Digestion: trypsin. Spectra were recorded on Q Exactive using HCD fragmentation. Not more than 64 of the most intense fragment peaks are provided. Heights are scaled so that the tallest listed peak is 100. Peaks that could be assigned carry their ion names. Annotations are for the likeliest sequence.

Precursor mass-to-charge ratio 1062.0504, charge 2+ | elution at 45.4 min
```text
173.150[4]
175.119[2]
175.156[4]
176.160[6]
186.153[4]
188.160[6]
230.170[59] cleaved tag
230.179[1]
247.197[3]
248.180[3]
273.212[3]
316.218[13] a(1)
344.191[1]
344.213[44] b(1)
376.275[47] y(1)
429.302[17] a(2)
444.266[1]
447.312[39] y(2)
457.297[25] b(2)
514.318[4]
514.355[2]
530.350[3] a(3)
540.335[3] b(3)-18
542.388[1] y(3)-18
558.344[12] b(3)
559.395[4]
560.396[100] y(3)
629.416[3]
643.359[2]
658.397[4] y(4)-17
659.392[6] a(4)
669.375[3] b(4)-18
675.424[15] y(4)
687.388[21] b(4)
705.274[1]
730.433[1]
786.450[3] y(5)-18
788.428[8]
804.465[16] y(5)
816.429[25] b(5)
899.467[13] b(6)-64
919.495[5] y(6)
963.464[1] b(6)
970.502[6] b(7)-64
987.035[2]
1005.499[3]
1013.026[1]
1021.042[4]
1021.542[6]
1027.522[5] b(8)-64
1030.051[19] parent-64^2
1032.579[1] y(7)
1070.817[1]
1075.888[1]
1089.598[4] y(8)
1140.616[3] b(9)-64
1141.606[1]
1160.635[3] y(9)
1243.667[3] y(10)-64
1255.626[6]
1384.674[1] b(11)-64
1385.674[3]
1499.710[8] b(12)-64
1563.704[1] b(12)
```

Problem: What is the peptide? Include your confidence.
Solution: (tmt)-NLTEEM(ox)AGLDEN(deam)IAK(tmt) (confidence 99%)

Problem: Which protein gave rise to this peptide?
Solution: Myosin-4 (Myh4, Q5SX39), residues 981 to 995 (not unique: other genes encoding it, 1).

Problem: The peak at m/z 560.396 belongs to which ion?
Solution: m/z 560.396 corresponds to y(3), i.e. the last 3 residues (IAK), charge 1+.

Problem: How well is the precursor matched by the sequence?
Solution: We calculate m/z 1062.0507, so the error is -0.3 ppm.